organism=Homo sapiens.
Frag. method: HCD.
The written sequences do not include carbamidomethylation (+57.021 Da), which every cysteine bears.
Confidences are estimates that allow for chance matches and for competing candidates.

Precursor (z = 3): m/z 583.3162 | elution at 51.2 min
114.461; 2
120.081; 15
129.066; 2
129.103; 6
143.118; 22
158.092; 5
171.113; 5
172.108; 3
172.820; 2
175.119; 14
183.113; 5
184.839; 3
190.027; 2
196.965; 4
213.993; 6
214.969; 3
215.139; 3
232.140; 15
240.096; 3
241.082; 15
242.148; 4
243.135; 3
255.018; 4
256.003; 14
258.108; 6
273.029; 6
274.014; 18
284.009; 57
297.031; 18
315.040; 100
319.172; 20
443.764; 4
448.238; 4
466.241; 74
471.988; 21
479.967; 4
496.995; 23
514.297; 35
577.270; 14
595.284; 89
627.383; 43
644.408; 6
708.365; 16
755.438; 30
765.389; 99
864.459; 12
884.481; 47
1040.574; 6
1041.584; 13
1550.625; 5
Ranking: {"KGLSGALQEVGIEFSGR": 0.99}
PTMs: none | Molecular formula: C76H126N22O25 | Mass error: +0.2 ppm | Bonds covered: 11 of 16 | Observed mass: 1746.927 Da | Order taken from the database: K1-A6
Ion assignments:
- 120.08: F immonium
- 129.07: int GA
- 143.12: int GL-CO
- 158.09: y1-NH3
- 171.11: int GL
- 175.12: y1
- 215.14: int IE-CO
- 232.14: y2
- 240.10: int QE-H2O
- 242.15: int LQ
- 243.14: int IE
- 258.11: int QE
- 319.17: y3
- 466.24: y4
- 514.30: b6
- 577.27: y5-H2O
- 595.28: y5
- 627.38: b7
- 708.37: y6
- 755.44: b8
- 765.39: y7
- 864.46: y8
- 884.48: b9
- 1040.57: b11